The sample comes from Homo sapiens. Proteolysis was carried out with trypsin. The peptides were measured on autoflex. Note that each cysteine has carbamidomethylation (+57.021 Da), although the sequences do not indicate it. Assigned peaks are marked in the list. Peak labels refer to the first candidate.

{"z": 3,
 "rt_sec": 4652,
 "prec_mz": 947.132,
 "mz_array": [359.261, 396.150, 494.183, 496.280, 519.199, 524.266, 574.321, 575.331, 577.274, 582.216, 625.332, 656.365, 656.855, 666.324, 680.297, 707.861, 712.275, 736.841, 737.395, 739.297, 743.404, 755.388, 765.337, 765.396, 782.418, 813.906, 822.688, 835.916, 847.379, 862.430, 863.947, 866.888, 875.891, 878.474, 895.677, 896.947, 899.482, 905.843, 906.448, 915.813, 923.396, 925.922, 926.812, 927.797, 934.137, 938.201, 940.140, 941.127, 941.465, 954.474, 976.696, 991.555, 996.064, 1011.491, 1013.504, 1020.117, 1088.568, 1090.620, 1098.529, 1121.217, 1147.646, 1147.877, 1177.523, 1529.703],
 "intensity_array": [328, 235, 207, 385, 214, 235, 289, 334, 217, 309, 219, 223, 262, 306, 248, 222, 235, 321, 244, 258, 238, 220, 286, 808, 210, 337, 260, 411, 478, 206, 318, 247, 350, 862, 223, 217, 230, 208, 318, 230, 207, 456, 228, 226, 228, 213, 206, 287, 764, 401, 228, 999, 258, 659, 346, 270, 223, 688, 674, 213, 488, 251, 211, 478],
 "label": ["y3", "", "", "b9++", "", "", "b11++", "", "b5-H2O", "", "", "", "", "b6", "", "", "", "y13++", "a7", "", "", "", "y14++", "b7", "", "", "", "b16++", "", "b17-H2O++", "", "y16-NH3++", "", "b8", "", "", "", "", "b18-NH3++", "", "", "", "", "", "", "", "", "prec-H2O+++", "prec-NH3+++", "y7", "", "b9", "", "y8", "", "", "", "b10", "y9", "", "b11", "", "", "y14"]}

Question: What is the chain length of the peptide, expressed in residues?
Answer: The peptide has 26 residues.

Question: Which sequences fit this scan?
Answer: ELTNHAVLLVGYGTDSASGMDYWIVK (99%)

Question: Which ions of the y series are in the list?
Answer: y3, y7, y8, y9, y13 and y14.